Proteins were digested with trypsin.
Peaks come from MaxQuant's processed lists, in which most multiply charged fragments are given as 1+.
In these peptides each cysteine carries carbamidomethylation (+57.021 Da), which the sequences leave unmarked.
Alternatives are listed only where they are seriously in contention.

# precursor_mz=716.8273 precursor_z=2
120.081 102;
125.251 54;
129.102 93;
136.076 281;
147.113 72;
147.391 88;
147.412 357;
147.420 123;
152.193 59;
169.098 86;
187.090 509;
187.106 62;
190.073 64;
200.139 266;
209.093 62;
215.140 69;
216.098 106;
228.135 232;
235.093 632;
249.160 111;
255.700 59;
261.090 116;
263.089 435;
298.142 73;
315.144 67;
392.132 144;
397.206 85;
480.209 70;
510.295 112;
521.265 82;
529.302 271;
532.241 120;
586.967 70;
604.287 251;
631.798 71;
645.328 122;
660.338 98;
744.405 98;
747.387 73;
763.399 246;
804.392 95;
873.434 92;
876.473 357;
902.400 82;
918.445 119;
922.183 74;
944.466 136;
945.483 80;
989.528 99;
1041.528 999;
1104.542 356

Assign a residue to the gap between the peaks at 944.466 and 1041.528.
The peaks are 97.062 apart, matching proline (P) with residue mass 97.053.

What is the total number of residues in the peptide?
Residue count: 12.

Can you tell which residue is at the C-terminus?
The residue is lysine (K).

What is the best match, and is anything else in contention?
MMEPAEAYLYSK
ID confidence: very high, 99%

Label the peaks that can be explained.
147.11 [y1] | 397.21 [y3] | 510.30 [y4] | 744.41 [y6] | 873.43 [y7] | 944.47 [y8] | 1041.53 [y9] | 521.27 [y9²⁺] | 263.09 [b2] | 392.13 [b3] | 129.10 [y1-H2O] | 235.09 [a2] | 298.14 [EPA internal] | 532.24 [PAEAY internal] | 645.33 [PAEAYL internal] | 136.08 [imm Y]